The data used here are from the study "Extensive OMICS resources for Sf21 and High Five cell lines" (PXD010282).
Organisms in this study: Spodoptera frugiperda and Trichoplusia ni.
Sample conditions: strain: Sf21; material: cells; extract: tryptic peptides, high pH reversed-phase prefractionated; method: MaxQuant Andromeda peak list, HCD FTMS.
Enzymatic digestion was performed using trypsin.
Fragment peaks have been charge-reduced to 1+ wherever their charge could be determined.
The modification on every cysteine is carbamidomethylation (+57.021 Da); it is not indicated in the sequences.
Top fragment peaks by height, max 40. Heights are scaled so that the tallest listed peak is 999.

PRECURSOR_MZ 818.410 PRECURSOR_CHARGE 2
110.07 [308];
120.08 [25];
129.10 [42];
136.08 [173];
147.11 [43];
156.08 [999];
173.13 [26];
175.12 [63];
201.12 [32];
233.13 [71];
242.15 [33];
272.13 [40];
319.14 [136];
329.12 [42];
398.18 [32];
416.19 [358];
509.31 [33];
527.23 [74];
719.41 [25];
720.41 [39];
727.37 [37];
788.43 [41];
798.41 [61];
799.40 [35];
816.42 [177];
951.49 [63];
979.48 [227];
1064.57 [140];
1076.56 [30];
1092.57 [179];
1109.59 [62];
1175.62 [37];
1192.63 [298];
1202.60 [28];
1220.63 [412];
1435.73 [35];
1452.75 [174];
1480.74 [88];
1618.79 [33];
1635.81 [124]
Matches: {"RDLASTTAYLQPYH": "very high"}
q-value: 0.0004
Measured neutral mass: 1634.805 Da
Peaks accounted for: 156.08 y1, 319.14 y2, 416.19 y3, 272.13 b2, 816.42 b8, 979.48 b9, 1092.57 b10, 1220.63 b11, 1480.74 b13, 398.18 y3-H2O, 527.23 y4-NH3, 727.37 b7-H2O, 798.41 b8-H2O, 799.40 b8-NH3, 788.43 a8, 951.49 a9, 1064.57 a10, 1192.63 a11, 1452.75 a13, 1635.81 parent, 242.15 LQ internal, 110.07 Imm-H, 136.08 Imm-Y